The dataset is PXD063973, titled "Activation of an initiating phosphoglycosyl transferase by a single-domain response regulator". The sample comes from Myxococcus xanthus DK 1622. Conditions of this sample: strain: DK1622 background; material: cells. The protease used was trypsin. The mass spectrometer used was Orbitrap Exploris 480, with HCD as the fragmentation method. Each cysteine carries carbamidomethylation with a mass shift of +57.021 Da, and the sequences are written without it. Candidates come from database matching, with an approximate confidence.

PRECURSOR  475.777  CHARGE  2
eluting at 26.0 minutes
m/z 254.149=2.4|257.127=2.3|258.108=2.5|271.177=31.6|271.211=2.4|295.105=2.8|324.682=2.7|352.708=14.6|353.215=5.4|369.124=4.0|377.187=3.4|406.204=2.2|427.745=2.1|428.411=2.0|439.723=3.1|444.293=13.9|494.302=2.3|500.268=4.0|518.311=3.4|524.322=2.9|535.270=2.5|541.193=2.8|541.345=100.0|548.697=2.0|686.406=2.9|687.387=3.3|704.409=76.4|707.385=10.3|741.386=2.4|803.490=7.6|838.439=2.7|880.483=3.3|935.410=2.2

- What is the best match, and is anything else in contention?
  1. FVYPGVLR 99%

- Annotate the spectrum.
  - int PGV, 254.149
- y5^2, 271.177
- y6^2, 352.708
- y4, 444.293
- y5-17, 524.322
- y5, 541.345
- y6-17, 687.387
- y6, 704.409

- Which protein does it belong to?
  Uncharacterized protein (MXAN_7507, Q1CVG3), residues 34 to 41.

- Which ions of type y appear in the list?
  y4, y5 and y6.